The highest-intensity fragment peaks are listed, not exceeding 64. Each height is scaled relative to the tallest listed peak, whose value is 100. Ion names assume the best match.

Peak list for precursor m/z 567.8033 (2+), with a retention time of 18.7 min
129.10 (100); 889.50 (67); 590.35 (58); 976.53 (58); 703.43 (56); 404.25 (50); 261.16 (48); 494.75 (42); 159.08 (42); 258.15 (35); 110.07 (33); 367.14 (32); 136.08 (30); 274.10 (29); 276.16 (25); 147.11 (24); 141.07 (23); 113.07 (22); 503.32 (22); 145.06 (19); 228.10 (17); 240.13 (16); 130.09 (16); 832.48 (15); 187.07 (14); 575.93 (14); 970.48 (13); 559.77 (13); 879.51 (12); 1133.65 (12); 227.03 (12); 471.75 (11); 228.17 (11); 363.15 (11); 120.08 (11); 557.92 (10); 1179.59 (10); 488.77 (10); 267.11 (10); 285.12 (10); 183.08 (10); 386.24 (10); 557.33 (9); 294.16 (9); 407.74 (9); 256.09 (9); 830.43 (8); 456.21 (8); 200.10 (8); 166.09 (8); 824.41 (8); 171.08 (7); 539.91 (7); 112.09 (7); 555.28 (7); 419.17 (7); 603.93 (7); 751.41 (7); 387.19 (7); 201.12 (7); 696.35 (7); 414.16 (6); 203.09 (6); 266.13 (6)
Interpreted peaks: {"147.11": "y1", "276.16": "y2", "404.25": "y3", "503.32": "y4", "590.35": "y5", "703.43": "y6", "832.48": "y7", "889.50": "y8", "976.53": "y9", "488.77": "y9++", "159.08": "b2", "494.75": "b10++", "129.10": "y1-H2O", "130.09": "y1-NH3", "258.15": "y2-H2O", "386.24": "y3-H2O", "407.74": "y7-H2O++", "141.07": "b2-H2O", "228.10": "b3-H2O", "285.12": "b4-H2O", "414.16": "b5-H2O", "970.48": "b10-H2O", "145.06": "internal SG", "187.07": "internal GE", "201.12": "internal LS", "228.17": "internal VK", "256.09": "internal SGE-H2O", "274.10": "internal SGE", "387.19": "internal SGEL"}
Proposed peptide: GTSGELSVKEK
Assignment confidence: almost certain
PTMs: none
Molecular formula: C47H83N13O19
Precursor mass error: -0.7 ppm
Share of listed intensity explained: 64%
From protein: Inactive tyrosine-protein kinase PEAK1 (PEAK1, Q9H792)
Position in protein: 646-656
Organism: Homo sapiens
Precursor neutral mass: 1133.592 Da
Stretches of unproven order: G1-T2

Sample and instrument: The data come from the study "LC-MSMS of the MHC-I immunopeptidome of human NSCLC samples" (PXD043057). The specimen is from Homo sapiens. Conditions of this sample: material: lung tumor tissue; clinical group: non-small cell lung carcinoma; extract: MHC class I immunoprecipitation (W6/32), eluted peptides. The workflow contained no protease digestion step. The spectra were recorded on orbitrap.